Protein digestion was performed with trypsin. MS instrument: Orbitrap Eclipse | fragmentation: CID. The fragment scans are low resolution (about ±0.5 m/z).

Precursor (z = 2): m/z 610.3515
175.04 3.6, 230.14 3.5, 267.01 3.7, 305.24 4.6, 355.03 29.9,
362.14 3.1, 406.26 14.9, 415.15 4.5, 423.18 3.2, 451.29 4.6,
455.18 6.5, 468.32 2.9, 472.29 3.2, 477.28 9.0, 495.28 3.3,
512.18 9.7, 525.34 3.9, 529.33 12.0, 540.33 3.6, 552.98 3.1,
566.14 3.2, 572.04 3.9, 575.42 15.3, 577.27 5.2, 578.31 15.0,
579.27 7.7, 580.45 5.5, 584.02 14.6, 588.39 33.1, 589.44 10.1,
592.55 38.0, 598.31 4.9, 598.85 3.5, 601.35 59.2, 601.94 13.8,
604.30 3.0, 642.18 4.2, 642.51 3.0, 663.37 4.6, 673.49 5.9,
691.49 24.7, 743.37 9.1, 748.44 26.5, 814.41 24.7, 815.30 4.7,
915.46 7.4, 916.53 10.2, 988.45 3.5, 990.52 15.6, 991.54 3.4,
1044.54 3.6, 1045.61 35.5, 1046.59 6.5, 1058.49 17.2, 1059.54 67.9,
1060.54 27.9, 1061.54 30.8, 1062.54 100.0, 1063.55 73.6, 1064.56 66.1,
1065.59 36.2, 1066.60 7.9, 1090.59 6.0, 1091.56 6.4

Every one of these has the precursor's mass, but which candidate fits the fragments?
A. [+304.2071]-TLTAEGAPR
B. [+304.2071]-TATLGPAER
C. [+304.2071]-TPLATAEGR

[+304.2071]-TATLGPAER, choice B. The number of matched b and y ions is 6 for A, 13 for B and 7 for C.

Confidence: very high, 99%
Peak labels: 175.04 [y1]; 406.26 [b1]; 455.18 [y4-NH3]; 472.29 [y4]; 477.28 [b2]; 512.18 [y5-NH3]; 529.33 [y5]; 578.31 [b3]; 601.35 [precursor-H2O++]; 673.49 [b4-H2O]; 691.49 [b4]; 743.37 [y7]; 748.44 [b5]; 814.41 [y8]; 815.30 [y8 iso1]; 916.53 [b7]; 1045.61 [b8]; 1046.59 [b8 iso1]